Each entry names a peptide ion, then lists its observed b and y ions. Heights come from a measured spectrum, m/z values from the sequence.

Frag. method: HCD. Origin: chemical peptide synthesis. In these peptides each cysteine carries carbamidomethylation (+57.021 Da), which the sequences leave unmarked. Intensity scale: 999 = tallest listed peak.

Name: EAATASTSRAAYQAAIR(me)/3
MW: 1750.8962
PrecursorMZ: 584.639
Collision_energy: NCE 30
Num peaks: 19
189.135 70 y1
201.087 100 b2
272.124 30 b3
302.219 20 y2
373.172 10 b4
373.256 50 y3
444.293 110 y4
517.299 20 y9 2+
560.815 90 y10 2+
572.352 70 y5
611.339 230 y11 2+
654.855 999 y12 2+
690.373 909 y13 2+
735.415 80 y6
740.897 519 y14 2+
776.416 509 y15 2+
806.452 30 y7
811.934 80 y16 2+
877.489 30 y8

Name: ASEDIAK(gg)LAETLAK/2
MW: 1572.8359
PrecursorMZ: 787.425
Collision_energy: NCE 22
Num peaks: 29
147.113 170 y1
159.076 40 b2
218.150 240 y2
288.119 30 b3
331.234 120 y3
403.146 340 b4
432.282 340 y4
516.230 430 b5
529.814 40 y9 2+
561.324 380 y5
586.356 110 y10 2+
587.267 260 b6
632.361 659 y6
643.869 310 y11 2+
708.391 370 y12 2+
714.372 40 b13 2+
745.445 819 y7
751.907 190 y13 2+
829.405 519 b7
942.489 370 b8
987.583 579 y8
1013.526 290 b9
1058.620 999 y9
1142.569 210 b10
1171.704 200 y10
1243.616 90 b11
1286.731 100 y11
1356.701 150 b12
1427.738 170 b13

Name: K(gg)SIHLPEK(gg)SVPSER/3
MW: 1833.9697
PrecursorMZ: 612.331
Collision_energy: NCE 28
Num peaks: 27
175.119 50 y1
244.627 80 y4 2+
330.177 30 b2
347.206 10 b5 2+
391.194 30 y3
395.732 10 b6 2+
443.261 30 b3
458.746 80 y7 2+
460.253 20 b7 2+
488.246 999 y4
571.794 380 y9 2+
581.322 230 b8 2+
587.315 260 y5
624.838 120 b9 2+
628.336 100 y10 2+
674.347 509 y6
693.404 270 b5
696.865 60 y11 2+
753.407 60 y12 2+
796.923 70 y13 2+
830.936 10 b13 2+
916.485 60 y7
919.500 100 b7
1045.527 20 y8
1142.580 80 y9
1161.637 10 b8
1347.738 10 b10

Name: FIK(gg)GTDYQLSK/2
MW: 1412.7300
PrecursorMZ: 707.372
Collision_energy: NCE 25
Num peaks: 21
147.113 50 y1
234.145 110 y2
261.160 170 b2
347.229 60 y3
475.287 30 y4
503.298 400 b3
534.261 20 b8 2+
560.319 30 b4
577.296 999 y9 2+
633.838 190 y10 2+
638.351 100 y5
661.367 20 b5
753.378 80 y6
776.394 50 b6
854.425 100 y7
911.447 969 y8
939.457 20 b7
1067.516 40 b8
1153.585 509 y9
1180.600 80 b9
1267.632 20 b10

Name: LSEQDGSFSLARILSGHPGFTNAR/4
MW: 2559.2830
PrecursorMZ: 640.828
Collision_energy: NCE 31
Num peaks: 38
175.119 30 y1
201.123 210 b2
330.166 40 b3
360.199 20 y3
381.698 629 y7 2+
450.228 40 y8 2+
458.225 20 b4
461.247 50 y4
478.738 20 y9 2+
499.608 40 y14 3+
522.255 50 y10 2+
537.302 20 y15 3+
566.313 100 y16 3+
578.797 30 y11 2+
608.315 100 y5
615.336 170 y17 3+
635.339 20 y12 2+
644.346 110 y18 3+
646.318 20 b12 2+
663.354 410 y19 3+
665.337 220 y6
701.696 619 y20 3+
713.389 70 y13 2+
744.382 340 y21 3+
748.908 80 y14 2+
762.389 999 y7
787.396 210 y22 3+
805.450 70 y15 2+
816.407 320 y23 3+
848.966 150 y16 2+
899.448 10 y8
922.500 110 y17 2+
956.470 30 y9
966.016 70 y18 2+
994.527 160 y19 2+
1043.502 80 y10
1052.040 180 y20 2+
1116.069 30 y21 2+

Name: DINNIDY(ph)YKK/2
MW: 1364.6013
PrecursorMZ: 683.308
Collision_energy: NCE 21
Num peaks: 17
147.113 80 y1
229.118 140 b2
343.161 110 b3
438.271 70 y3
457.204 210 b4
569.252 999 y8 2+
570.288 280 b5
625.794 270 y9 2+
681.301 120 y4
685.315 60 b6
796.328 639 y5
909.412 220 y6
928.345 20 b7
1023.455 220 y7
1091.408 20 b8
1137.498 250 y8
1219.503 20 b9

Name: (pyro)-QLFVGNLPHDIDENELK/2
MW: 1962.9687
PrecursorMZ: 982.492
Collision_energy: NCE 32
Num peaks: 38
147.113 340 y1
225.123 20 b2
260.197 400 y2
372.192 889 b3
389.239 60 y3
471.260 809 b4
503.282 160 y4
528.282 360 b5
556.765 200 y9 2+
605.291 330 y10 2+
632.325 250 y5
642.325 160 b6
661.833 50 y11 2+
666.833 10 b12 2+
718.854 20 y12 2+
731.354 10 b13 2+
747.352 330 y6
755.409 410 b7
788.376 20 b14 2+
796.899 70 y14 2+
852.897 20 b15 2+
860.436 160 y7
870.434 20 y15 2+
975.463 250 y8
989.520 40 b9
1104.547 70 b10
1112.522 130 y9
1209.575 999 y10
1217.631 40 b11
1322.659 70 y11
1332.658 60 b12
1436.702 30 y12
1461.701 40 b13
1493.723 130 y13
1575.744 50 b14
1592.792 10 y14
1704.786 60 b15
1817.870 10 b16

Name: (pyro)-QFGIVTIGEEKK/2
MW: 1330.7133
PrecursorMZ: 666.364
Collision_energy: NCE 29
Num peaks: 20
147.113 60 y1
259.108 40 b2
275.208 140 y2
316.129 30 b3
402.727 30 y7 2+
404.250 80 y3
429.213 689 b4
452.261 210 y8 2+
508.803 40 y9 2+
528.282 200 b5
533.293 40 y4
537.314 90 y10 2+
590.314 519 y5
629.329 150 b6
703.398 320 y6
742.413 10 b7
799.435 10 b8
804.446 999 y7
903.515 819 y8
1073.620 20 y10

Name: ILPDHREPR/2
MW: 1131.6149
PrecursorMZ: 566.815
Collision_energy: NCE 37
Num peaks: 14
175.119 170 y1
227.175 60 b2
272.172 979 y2
347.691 999 y5 2+
401.214 30 y3
405.204 30 y6 2+
453.731 320 y7 2+
510.273 80 y8 2+
694.374 80 y5
732.415 70 b6
809.401 10 y6
861.458 170 b7
906.454 120 y7
958.510 10 b8

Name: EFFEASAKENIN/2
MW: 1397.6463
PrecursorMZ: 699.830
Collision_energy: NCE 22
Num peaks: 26
133.061 330 y1
246.145 130 y2
277.118 999 b2
360.188 30 y3
424.187 280 b3
488.241 20 y9 2+
489.230 40 y4
520.240 10 b9 2+
553.229 300 b4
561.775 210 y10 2+
577.262 500 b10 2+
617.325 210 y5
624.266 260 b5
633.804 509 b11 2+
635.309 20 y11 2+
688.362 290 y6
711.298 90 b6
775.394 629 y7
782.336 60 b7
846.432 559 y8
910.430 30 b8
975.474 320 y9
1039.473 80 b9
1122.543 280 y10
1153.516 460 b10
1266.600 120 b11

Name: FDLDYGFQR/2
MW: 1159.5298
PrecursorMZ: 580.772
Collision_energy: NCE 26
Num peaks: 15
175.119 80 y1
263.103 999 b2
303.178 80 y2
335.669 30 y5 2+
376.187 150 b3
449.725 160 y7 2+
450.246 130 y3
491.214 310 b4
507.267 779 y4
654.277 70 b5
670.331 849 y5
711.298 20 b6
785.358 859 y6
898.442 739 y7
1013.469 300 y8

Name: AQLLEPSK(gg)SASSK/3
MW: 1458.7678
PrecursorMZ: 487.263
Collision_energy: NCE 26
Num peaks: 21
147.113 30 y1
200.103 529 b2
234.145 30 y2
313.187 150 b3
321.177 50 y3
361.196 50 y6 2+
392.214 50 y4
404.712 20 y7 2+
426.271 30 b4
453.238 999 y8 2+
479.246 190 y5
517.759 140 y9 2+
555.314 60 b5
574.301 210 y10 2+
630.843 669 y11 2+
694.873 20 y12 2+
721.384 70 y6
739.398 20 b7
808.416 60 y7
905.469 579 y8
1034.511 150 y9